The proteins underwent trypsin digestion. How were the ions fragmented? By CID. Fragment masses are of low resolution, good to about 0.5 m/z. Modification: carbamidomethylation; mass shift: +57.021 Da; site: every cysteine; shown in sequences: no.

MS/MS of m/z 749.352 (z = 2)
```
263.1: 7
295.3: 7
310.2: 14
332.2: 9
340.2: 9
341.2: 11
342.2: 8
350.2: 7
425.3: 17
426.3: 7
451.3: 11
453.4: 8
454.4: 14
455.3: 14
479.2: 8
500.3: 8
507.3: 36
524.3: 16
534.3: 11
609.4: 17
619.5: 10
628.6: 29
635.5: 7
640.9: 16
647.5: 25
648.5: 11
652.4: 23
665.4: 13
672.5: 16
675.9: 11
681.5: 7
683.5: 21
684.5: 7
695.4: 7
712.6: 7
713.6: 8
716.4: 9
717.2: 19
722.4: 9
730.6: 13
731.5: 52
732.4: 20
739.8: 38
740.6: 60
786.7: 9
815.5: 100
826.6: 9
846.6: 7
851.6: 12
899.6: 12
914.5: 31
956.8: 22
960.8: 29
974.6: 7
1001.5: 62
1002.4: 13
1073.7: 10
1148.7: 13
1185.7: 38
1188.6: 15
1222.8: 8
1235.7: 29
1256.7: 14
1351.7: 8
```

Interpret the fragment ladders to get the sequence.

With m/z 749.352 and charge 2+, the precursor has a neutral mass of 1496.689 Da.

The y ladder begins at 19.018 (water plus a proton) and is read from the C-terminus:
y2 310.2: +291.2 = a gap that fits C(+57.02) + M, or K/Q + Y (order open)
y3 425.3: +115.1 = D
y4 524.3: +99.0 = V
y5 652.4: +128.1 = K/Q
y6 815.5: +163.1 = Y
y7 914.5: +99.0 = V
y8 1001.5: +87.0 = S
y9 1148.7: +147.2 = F
y10 1235.7: +87.0 = S
The whole peptide (MH+) lies 262.0 above the last y ion, matching a gap that fits D + F, or D + M(+15.99), or M + M, or V + Y (order open)

b ladder, read from the N-terminal end, beginning with a proton (1.007):
b2 263.1: +262.1 = a gap that fits D + F, or D + M(+15.99), or M + M, or V + Y (order open)
b3 350.2: +87.1 = S
b(n) 683.5: +333.3 = a gap that fits F + W, or M(+15.99) + W (order open)
b(n) 846.6: +163.1 = Y
b(n) 974.6: +128.0 = K/Q
b(n) 1073.7: +99.1 = V
b(n) 1188.6: +114.9 = D
b(n) 1351.7: +163.1 = Y
Last b ion to whole peptide (MH+, less water): 128.0 = K/Q

Putting the steps together: [262.1]SFSVY(K/Q)VDY(K/Q). This is not a full sequence.

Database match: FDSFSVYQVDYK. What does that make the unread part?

- FD: calculated 262.095, observed 262.1
Peptide mass: 1496.682 Da (calculated).

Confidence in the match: 0.99
Fragment assignments:
m/z 310.2: y2
m/z 425.3: y3
m/z 524.3: y4
m/z 652.4: y5
m/z 815.5: y6
m/z 914.5: y7
m/z 1001.5: y8
m/z 1148.7: y9
m/z 1235.7: y10
m/z 675.9: y11²⁺
m/z 263.1: b2
m/z 350.2: b3
m/z 683.5: b6
m/z 846.6: b7
m/z 974.6: b8
m/z 1073.7: b9
m/z 1188.6: b10
m/z 1351.7: b11
m/z 507.3: y4-NH3
m/z 332.2: b3-H2O
m/z 479.2: b4-H2O
m/z 665.4: b6-H2O
m/z 740.6: precursor-H2O²⁺
m/z 684.5: b6 iso1
m/z 1002.4: y8 iso1